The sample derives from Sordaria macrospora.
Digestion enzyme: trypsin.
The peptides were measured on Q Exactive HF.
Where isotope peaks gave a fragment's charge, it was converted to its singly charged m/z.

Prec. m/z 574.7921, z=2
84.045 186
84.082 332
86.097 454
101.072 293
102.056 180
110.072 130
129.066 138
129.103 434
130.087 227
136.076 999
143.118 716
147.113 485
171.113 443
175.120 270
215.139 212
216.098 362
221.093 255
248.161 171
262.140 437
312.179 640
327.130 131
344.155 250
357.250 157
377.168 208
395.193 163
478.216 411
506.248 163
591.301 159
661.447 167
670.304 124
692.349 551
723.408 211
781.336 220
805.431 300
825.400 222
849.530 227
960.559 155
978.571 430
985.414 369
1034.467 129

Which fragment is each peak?
147.113  y(1)
262.140  y(2)
377.168  y(3)
478.216  y(4)
591.301  y(5)
692.349  y(6)
805.431  y(7)
216.098  b(2)
344.155  b(3)
129.103  y(1)-H2O
130.087  y(1)-NH3
327.130  b(3)-NH3
84.045  imm(Q-NH3)
84.082  imm(K-NH3)
86.097  imm(L/I)
101.072  imm(Q)

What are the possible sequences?
TNQITITN(deam)DK
Confidence: very high
Alternative assignments: -

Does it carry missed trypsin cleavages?
None.

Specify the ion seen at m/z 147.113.
m/z 147.113: y(1), the last residue (K), charge 1+.

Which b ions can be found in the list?
b2 and b3.

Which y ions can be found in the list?
y1, y2, y3, y4, y5, y6 and y7.